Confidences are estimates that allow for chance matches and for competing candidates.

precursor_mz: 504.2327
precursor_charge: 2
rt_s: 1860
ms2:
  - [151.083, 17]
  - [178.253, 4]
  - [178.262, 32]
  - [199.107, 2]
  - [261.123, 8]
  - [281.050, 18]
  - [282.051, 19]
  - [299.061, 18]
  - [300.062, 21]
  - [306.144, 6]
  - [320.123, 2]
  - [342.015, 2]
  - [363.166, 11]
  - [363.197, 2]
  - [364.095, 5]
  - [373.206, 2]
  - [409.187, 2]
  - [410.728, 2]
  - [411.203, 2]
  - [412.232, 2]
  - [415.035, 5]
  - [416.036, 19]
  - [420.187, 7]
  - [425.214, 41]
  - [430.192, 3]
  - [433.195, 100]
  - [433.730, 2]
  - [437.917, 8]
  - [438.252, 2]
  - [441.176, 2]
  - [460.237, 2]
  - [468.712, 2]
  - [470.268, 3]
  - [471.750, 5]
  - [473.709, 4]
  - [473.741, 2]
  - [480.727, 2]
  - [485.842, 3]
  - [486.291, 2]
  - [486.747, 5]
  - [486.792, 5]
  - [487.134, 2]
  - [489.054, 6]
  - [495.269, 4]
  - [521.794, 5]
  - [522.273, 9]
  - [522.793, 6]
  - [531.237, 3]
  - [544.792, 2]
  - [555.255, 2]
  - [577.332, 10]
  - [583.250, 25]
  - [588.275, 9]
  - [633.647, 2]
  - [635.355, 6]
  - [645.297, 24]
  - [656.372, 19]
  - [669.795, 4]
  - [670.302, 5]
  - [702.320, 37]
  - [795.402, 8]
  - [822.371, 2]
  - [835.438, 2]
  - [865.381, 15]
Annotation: PT internal (199.107) | YP internal (261.123) | b3 (306.144) | b4 (363.166) | b5 (420.187) | y4 (425.214) | y8²⁺ (433.195) | YGGY internal (441.176) | y9²⁺ (468.712) | a6 (555.255) | b6 (583.250) | y5 (588.275) | y6 (645.297) | y7 (702.320) | y8 (865.381)
Plausible peptides:
1) AAYGGYPTAH	99%
Theoretical neutral mass: 1006.4508 Da; Mass error: +0.0 ppm; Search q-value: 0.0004; Source protein: Zinc finger RNA-binding protein (ZFR, Q96KR1); Organism: Homo sapiens; Stretches of unproven order: P7-H10
Further peaks fit a co-eluting peptide: ATAELIM(+15.99)SR/2 at m/z 504.26, with y3 (409.187) | y4 (522.273) | y5 (635.355) | y7 (835.438)

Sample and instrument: Sample origin: Homo sapiens. Sample conditions: material: brain tumor tissue; clinical group: medulloblastoma; extract: HLA class I immunoprecipitation (W6/32). The workflow contained no protease digestion step. Tandem mass spectra were obtained on Orbitrap Fusion Lumos by means of CID fragmentation.